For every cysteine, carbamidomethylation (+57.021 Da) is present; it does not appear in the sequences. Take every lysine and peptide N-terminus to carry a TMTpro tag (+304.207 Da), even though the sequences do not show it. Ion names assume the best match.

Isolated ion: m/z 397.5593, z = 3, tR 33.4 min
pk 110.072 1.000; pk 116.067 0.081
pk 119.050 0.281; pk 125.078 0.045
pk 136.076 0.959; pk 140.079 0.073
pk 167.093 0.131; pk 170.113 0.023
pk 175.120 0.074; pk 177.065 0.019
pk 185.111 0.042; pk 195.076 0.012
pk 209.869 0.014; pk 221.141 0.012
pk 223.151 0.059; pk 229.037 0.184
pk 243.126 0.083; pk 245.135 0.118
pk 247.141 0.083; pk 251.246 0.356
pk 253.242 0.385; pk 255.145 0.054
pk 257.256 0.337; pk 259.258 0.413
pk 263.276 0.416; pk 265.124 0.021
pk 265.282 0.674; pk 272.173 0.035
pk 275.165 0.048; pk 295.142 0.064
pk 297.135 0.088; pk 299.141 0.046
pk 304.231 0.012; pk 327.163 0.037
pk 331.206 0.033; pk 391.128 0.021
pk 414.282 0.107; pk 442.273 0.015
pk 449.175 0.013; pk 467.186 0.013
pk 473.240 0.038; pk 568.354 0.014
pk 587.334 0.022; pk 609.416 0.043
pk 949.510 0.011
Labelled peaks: 110.072 [Imm-H], 136.076 [Imm-Y], 175.120 [y_1], 255.145 [y_2-NH3], 272.173 [y_2], 414.282 [a_1], 442.273 [b_1], 473.240 [y_4], 587.334 [b_2-H2O]
Candidates, best first:
1) HYISNPR, fairly high
Bonds covered: 4 of 6
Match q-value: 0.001
Taxon: Cricetulus griseus
Observed mass: 1189.656 Da

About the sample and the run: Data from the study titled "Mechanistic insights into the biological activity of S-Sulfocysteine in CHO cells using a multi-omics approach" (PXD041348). The sample is from Cricetulus griseus. Enzyme: trypsin. The instrument in this experiment was timsTOF Pro.